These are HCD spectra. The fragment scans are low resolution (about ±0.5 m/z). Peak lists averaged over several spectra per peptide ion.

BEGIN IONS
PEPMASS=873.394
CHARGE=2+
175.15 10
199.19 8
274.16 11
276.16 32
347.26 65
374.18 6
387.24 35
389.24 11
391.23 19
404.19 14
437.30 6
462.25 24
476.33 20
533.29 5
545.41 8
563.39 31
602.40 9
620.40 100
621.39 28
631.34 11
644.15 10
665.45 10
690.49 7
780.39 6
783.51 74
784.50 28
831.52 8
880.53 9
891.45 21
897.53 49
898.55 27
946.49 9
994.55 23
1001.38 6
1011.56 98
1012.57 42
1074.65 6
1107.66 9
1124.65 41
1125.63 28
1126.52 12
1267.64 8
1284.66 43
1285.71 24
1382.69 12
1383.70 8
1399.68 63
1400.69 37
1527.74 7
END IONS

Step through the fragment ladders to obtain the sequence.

Precursor: m/z 873.394; charge: 2+; neutral mass: 1744.773 Da.

Beginning at water plus a proton (19.018), read the y ions from the C-terminus:
y 476.33: +457.31 = residues not identified by this step
y 563.39: +87.06 = S
y 620.40: +57.01 = G
y 783.51: +163.11 = Y
y 897.53: +114.02 = N
y 1011.56: +114.03 = N
y 1124.65: +113.09 = L/I
y 1284.66: +160.01 = a gap (could be C + G, in either order)
y 1399.68: +115.02 = D
y 1527.74: +128.06 = K/Q
Taking the last y ion from MH+ leaves 218.04 = a gap (could be A + F, or A + M(+15.99), or C + D, or M + S, in either order)

The steps fix {218.04}(K/Q)D{160.01}LNNYGS{457.31}, where a mass stands for residues that they leave open. L is written for L/I.

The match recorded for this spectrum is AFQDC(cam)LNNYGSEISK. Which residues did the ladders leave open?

218.04 = AF (calculated 218.106)
160.01 = C(cam) (calculated 160.031)
457.31 = EISK (calculated 457.254)
The whole peptide comes to 1744.773 Da, against 1744.773 measured.

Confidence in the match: high, 99%
Ion assignments: {"347.26": "y3 or b3", "462.25": "b4", "476.33": "y4", "545.41": "y5-H2O", "563.39": "y5", "602.40": "y6-H2O", "620.40": "y6", "621.39": "y6 M+1", "783.51": "y7", "784.50": "y7 M+1", "831.52": "b7-H2O", "880.53": "y8-NH3", "897.53": "y8", "898.55": "y8 M+1", "946.49": "b8-NH3", "994.55": "y9-NH3", "1011.56": "y9", "1012.57": "y9 M+1", "1107.66": "y10-NH3", "1124.65": "y10", "1125.63": "y10 M+1", "1267.64": "y11-NH3", "1284.66": "y11", "1285.71": "y11 M+1", "1382.69": "y12-NH3 or b12-NH3", "1399.68": "y12", "1400.69": "y12 M+1", "1527.74": "y13"}